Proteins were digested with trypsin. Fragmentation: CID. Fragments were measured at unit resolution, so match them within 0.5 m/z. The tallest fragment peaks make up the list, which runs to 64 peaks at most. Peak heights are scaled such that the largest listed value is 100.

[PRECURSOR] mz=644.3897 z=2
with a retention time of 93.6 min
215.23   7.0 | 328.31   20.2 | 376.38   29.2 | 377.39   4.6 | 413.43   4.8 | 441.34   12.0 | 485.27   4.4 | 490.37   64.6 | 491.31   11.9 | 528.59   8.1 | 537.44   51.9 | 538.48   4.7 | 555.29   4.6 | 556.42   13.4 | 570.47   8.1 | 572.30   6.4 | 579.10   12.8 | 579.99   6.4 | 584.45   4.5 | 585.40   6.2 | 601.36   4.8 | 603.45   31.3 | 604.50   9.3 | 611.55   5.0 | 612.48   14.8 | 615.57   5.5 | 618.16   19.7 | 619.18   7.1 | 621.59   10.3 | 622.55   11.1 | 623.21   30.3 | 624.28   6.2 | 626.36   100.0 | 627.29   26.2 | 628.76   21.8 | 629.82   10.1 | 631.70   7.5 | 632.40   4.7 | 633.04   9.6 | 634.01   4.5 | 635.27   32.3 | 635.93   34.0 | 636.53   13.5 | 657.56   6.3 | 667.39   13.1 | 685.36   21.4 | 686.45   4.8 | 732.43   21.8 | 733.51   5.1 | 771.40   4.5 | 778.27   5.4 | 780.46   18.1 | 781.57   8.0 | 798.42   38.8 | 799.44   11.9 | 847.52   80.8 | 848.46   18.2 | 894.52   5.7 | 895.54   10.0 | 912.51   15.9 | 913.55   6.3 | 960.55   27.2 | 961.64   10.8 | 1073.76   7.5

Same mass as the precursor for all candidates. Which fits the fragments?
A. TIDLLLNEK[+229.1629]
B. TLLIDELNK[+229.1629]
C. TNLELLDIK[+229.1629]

Answer: B
A count of matched b and y ions gives 8 for A, 15 for B and 4 for C.

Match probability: 99%
Peak identities:
| m/z | ion |
|---|---|
| 847.52 | y5 |
| 490.37 | y2 |
| 537.44 | y7^2 |
| 798.42 | b7 |
| 635.27 | p-H2O^2 |
| 603.45 | y3 |
| 376.38 | y1 |
| 960.55 | y6 |
| 732.43 | y4 |
| 685.36 | b6 |
| 328.31 | b3 |
| 848.46 | y5 13C |
| 780.46 | b7-H2O |
| 912.51 | b8 |
| 556.42 | b5 |
| 667.39 | b6-H2O |
| 441.34 | b4 |
| 491.31 | y2 13C |
| 799.44 | b7 13C |
| 961.64 | y6 13C |
| 895.54 | b8-NH3 |
| 604.50 | y3 13C |
| 781.57 | b7-H2O 13C |
| 1073.76 | y7 |
| 215.23 | b2 |
| 913.55 | b8 13C |
| 585.40 | y3-H2O |
| 894.52 | b8-H2O |
| 733.51 | y4 13C |
| 413.43 | a4 |
| 686.45 | b6 13C |
| 377.39 | y1 13C |